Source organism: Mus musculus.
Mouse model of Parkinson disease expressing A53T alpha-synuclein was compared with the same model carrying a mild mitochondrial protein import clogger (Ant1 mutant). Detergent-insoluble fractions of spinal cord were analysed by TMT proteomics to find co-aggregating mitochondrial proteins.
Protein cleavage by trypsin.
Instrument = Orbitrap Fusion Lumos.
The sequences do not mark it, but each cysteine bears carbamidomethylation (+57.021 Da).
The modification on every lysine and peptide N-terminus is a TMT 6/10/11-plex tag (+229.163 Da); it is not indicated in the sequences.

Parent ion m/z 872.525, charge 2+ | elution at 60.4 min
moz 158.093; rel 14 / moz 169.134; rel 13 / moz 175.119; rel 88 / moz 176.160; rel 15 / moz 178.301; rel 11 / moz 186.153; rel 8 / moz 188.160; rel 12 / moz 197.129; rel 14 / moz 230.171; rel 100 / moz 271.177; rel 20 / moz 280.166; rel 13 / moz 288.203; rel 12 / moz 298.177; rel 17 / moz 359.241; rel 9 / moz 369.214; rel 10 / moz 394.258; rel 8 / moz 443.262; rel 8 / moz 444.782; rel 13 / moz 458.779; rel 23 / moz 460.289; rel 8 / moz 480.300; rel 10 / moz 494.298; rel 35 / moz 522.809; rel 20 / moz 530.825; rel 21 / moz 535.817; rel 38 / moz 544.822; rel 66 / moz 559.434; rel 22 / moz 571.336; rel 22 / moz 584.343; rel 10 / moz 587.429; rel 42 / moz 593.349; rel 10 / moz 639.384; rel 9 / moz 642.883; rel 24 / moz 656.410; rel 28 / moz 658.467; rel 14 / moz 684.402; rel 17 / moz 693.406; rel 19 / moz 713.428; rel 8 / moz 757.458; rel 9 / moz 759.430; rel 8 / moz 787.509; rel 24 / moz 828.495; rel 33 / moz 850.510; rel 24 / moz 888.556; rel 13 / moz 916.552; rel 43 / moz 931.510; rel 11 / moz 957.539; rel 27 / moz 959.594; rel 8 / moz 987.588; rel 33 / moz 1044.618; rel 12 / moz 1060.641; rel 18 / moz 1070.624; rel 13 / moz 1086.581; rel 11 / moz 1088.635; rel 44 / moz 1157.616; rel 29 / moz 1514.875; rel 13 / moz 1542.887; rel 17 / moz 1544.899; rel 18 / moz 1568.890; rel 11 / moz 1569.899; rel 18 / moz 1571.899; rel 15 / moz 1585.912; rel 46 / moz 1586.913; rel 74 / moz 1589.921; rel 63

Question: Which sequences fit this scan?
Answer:
* KAEEATPVTALR, very high

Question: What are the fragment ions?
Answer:
- y(1), 175.119
- y(2), 288.203
- y(3), 359.241
- y(4), 460.289
- y(6), 656.410
- y(7), 757.458
- y(8), 828.495
- y(9), 957.539
- y(10), 1086.581
- y(11), 1157.616
- b(1), 587.429
- b(2), 658.467
- b(3), 787.509
- b(4), 916.552
- b(5), 987.588
- b(6), 1088.635
- b(6)++, 544.822
- b(7)++, 593.349
- b(8)++, 642.883
- b(9)++, 693.406
- y(1)-NH3, 158.093
- y(2)-NH3, 271.177
- y(4)-NH3, 443.262
- y(6)-NH3, 639.384
- b(6)-H2O, 1070.624
- b(6)-H2O++, 535.817
- b(7)-H2O++, 584.343
- b(9)-H2O++, 684.402
- a(1), 559.434
- a(4), 888.556
- a(5), 959.594
- a(6), 1060.641
- PV-CO internal, 169.134
- PV internal, 197.129
- TPV-H2O internal, 280.166
- TPV internal, 298.177
- ATPV internal, 369.214
- cleaved tag, 230.171

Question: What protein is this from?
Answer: Band 4.1-like protein 3 (Epb41l3, Q9WV92), residues 513 to 524; number of other genes with the same peptide: 1.

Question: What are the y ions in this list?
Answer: y1, y2, y3, y4, y6, y7, y8, y9, y10 and y11.